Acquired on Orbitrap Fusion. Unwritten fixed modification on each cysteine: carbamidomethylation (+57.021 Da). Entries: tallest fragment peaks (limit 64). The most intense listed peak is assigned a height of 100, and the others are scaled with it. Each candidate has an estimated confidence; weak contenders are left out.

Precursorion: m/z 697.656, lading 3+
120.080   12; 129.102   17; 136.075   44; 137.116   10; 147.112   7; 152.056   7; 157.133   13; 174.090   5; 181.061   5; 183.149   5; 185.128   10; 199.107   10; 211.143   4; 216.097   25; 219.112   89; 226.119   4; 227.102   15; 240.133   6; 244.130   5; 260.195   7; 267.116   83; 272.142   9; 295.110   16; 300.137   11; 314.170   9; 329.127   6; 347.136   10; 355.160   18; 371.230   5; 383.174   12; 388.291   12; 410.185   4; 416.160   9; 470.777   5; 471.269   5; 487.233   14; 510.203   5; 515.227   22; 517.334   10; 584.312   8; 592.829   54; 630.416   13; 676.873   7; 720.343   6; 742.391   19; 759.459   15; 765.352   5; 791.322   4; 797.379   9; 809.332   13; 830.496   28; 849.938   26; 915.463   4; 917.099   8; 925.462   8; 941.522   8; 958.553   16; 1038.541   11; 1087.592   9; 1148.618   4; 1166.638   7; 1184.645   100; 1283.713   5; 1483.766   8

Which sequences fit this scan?
YMSQMS[Phospho]VPEQAELEKLK (confidence 99%)

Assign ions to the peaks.
129.10 -> y1-H2O, 136.08 -> Y immonium, 147.11 -> y1, 199.11 -> PE-CO internal, 216.10 -> SQ internal, 227.10 -> PE internal, 260.20 -> y2, 267.12 -> a2, 295.11 -> b2, 314.17 -> AEL internal, 329.13 -> MSQ-H2O internal, 347.14 -> MSQ internal, 355.16 -> PEQ internal, 371.23 -> y6-H2O 2+, 388.29 -> y3, 470.78 -> y8-H2O 2+, 471.27 -> y8-NH3 2+, 510.20 -> b4, 517.33 -> y4, 584.31 -> y10-NH3 2+, 592.83 -> y10 2+, 630.42 -> y5, 676.87 -> y12-H3PO4 2+, 742.39 -> y13-H3PO4 2+, 759.46 -> y6, 809.33 -> b7-H3PO4, 830.50 -> y7, 849.94 -> y15-H3PO4 2+, 915.46 -> y16-H3PO4 2+, 941.52 -> y8-NH3, 958.55 -> y8, 1087.59 -> y9, 1166.64 -> y10-H2O, 1184.65 -> y10, 1283.71 -> y11, 1483.77 -> y13-H3PO4

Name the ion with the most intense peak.
Ion: y10. m/z: 1184.645. Corresponds to the last 10 residues (PEQAELEKLK), charge 1+.

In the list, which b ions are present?
b2 and b4.

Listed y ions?
y1, y2, y3, y4, y5, y6, y7, y8, y9, y10 and y11.

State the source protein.
Pericentriolar material 1 protein (PCM1, Q15154), residues 88 to 104.